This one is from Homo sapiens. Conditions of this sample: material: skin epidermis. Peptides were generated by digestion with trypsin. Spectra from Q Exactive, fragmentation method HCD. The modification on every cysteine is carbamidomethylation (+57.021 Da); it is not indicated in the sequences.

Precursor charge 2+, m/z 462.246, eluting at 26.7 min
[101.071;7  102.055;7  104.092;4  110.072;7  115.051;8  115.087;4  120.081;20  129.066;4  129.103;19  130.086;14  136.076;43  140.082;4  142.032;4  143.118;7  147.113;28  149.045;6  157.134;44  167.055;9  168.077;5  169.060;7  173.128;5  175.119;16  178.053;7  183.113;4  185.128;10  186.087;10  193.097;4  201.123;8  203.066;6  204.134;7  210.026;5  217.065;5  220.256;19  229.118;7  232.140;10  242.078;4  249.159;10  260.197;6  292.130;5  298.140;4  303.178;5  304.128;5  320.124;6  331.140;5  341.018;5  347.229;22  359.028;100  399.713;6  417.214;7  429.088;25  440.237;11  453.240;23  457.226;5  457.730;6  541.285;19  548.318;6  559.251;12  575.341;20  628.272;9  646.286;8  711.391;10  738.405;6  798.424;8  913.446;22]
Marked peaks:
mz,ion
147.113,y1
260.197,y2
347.229,y3
575.341,y5
738.405,y6
186.087,b2
129.103,y1-H2O
130.086,y1-NH3
168.077,b2-H2O
169.060,b2-NH3
331.140,b3-H2O
559.251,b5-H2O
646.286,b6-H2O
101.071,a1
453.240,prec-H2O^2
136.076,imm Y
ID: QGYIDSLK
Reliability: almost certain
Modified residues: none | Calculated mass: 922.4760 Da | Share of listed intensity explained: 31% | Bond coverage: 5 of 7 | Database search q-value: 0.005 | Protein: Keratin, type II cytoskeletal 2 epidermal (KRT2, P35908) | Peptide ends: one end was not made by the enzyme | Residues the ladder does not order: Q1-G2, I4-D5